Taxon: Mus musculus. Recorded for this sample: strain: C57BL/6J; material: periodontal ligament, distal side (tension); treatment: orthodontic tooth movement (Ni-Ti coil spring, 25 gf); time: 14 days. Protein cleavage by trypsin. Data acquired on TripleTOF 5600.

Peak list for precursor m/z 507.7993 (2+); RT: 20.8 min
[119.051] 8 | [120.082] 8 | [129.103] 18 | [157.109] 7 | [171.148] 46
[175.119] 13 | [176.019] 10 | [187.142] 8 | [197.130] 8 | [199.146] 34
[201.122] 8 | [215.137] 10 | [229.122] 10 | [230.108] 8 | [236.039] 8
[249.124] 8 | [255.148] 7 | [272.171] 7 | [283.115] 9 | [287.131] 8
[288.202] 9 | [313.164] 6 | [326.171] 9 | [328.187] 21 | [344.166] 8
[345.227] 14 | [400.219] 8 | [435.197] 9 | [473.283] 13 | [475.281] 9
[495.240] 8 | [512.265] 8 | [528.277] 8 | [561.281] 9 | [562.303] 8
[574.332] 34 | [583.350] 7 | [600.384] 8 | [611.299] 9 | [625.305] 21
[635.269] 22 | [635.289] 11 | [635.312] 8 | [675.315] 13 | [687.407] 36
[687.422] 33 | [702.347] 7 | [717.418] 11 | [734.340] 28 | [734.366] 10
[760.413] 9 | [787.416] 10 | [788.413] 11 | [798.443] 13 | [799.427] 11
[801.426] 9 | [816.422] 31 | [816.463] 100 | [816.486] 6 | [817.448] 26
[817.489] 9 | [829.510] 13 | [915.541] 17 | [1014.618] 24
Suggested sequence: VVELTQGLR (99%)
Calculated mass: 1013.5869 Da
Explained intensity: 40%
Observed mass: 1013.584 Da
Peak annotations: y1 +R at 175.119; y2 +L at 288.202; y3 +G at 345.227; y4 +Q at 473.283; y5 +T at 574.332; y6 +L at 687.422; y7 +E at 816.463; y8 +V at 915.541; b2 +VV at 199.146; b3 +E at 328.187; y1-18 at 157.109; y7-18 at 798.443; y7-17 at 799.427; y7-17^2 at 400.219; a2 at 171.148